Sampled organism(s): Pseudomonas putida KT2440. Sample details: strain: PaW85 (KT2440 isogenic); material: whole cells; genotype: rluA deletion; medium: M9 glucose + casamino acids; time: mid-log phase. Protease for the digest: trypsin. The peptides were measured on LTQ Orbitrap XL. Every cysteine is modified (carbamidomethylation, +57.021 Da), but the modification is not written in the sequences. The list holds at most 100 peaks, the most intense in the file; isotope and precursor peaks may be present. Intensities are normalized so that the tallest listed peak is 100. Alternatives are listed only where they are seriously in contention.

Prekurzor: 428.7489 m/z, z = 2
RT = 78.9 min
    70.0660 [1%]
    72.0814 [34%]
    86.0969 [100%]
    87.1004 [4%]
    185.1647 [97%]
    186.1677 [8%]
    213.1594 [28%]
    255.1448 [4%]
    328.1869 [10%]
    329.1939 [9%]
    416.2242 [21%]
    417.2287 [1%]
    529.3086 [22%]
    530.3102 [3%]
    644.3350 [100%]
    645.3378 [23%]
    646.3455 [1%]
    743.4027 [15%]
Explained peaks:
mz,ion
70.0660,immonium P
72.0814,immonium V
86.0969,immonium L/I
87.1004,immonium L/I isotope
185.1647,a2
186.1677,a2 isotope
213.1594,b2
255.1448,y2-NH3
328.1869,b3
416.2242,y4
417.2287,y4 isotope
529.3086,y5
530.3102,y5 isotope
644.3350,y6
645.3378,y6 isotope
646.3455,y6 2nd isotope
743.4027,y7
Rank 1: LVDLSGPR (0.99)
Calculated monoisotopic mass: 855.4814 Da
Intensity explained: 98%
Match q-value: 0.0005
Source protein: ATP-dependent DEAD-box RNA helicase require for 50S ribosomal subunit biogenesis (srmB, Q88ED3)
Precursor neutral mass: 855.483 Da